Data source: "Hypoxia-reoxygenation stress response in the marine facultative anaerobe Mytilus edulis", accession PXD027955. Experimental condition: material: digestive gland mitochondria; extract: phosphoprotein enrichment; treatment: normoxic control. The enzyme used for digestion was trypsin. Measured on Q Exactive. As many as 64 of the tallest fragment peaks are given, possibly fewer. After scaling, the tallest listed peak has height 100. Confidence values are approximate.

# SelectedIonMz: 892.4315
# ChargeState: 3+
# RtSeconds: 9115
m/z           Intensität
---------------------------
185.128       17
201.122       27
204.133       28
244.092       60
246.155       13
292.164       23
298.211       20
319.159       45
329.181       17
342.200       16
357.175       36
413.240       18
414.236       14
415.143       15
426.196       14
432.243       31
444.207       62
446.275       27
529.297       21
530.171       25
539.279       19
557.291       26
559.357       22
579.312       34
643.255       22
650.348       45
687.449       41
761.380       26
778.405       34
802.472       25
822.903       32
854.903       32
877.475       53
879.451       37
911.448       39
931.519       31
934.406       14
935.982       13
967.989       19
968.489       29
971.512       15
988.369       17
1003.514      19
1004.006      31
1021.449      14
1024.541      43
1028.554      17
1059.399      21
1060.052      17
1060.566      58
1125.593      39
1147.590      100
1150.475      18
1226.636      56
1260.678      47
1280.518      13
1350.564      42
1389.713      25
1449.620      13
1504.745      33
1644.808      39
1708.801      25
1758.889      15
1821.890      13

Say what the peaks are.
204.133 [y2 +GK]; 319.159 [y3 +D]; 432.243 [y4 +L]; 579.312 [y5 +F]; 650.348 [y6 +A]; 778.405 [y7 +Q]; 877.475 [y8 +V]; 1024.541 [y9 +F]; 1125.593 [y10 +T]; 1226.636 [y11 +T]; 292.164 [b2 +YK]; 934.406 [b8]; 1021.449 [b9 +S]; 1150.475 [b10 +E]; 1350.564 [b12 +EA]; 1449.620 [b13 +V]; 414.236 [y4-H2O]; 761.380 [y7-NH3]; 415.143 [int(PDSD)]; 530.171 [int(PDSDD)]; 643.255 [int(PDSDDL)]

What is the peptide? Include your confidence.
YKPDSDDLSEEAVTTFVQAFLDGK
Confidence: almost certain

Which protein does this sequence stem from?
Protein disulfide-isomerase (MEDL_49254, A0A8S3TYR7), residues 323 to 346.

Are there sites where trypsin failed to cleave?
Missed cleavages: none.

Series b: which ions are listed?
b2, b8, b9, b10, b12 and b13.